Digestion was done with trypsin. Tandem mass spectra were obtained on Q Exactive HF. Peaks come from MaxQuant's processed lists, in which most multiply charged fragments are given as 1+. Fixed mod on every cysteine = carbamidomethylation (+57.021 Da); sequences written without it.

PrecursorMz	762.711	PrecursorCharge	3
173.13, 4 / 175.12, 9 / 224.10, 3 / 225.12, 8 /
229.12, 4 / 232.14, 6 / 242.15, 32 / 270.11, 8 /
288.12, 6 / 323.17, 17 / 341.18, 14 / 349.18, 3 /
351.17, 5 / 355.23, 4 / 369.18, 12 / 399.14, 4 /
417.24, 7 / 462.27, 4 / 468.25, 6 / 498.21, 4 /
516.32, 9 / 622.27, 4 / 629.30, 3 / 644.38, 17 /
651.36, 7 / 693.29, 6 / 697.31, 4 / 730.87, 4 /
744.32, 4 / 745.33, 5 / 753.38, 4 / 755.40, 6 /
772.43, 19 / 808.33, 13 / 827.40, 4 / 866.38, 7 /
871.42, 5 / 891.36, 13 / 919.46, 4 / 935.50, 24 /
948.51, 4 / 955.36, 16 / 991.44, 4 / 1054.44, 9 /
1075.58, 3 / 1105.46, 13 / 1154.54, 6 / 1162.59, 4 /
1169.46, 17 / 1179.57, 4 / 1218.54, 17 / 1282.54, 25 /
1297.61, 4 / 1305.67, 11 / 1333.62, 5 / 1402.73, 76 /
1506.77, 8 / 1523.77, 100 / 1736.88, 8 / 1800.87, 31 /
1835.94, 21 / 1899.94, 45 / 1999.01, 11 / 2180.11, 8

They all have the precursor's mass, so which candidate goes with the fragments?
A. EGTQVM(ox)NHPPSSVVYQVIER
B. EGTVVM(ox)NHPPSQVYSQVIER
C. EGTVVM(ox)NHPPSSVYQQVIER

Option C.

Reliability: 99%
Peaks accounted for: 175.12 (y1 +R), 417.24 (y3 +IE), 516.32 (y4 +V), 644.38 (y5 +Q), 772.43 (y6 +Q), 935.50 (y7 +Y), 468.25 (y7++), 1305.67 (y11), 1402.73 (y12 +P), 1800.87 (y15 +M(ox)NH), 1899.94 (y16 +V), 1999.01 (y17 +V), 288.12 (b3 +EGT), 755.40 (y6-NH3), 1736.88 (y15-CH4SO), 1835.94 (y16-CH4SO), 270.11 (b3-H2O), 369.18 (b4-H2O), 866.38 (b8-H2O), 1333.62 (b13-H2O), 399.14 (internal M(ox)NH), 498.21 (internal VM(ox)NH)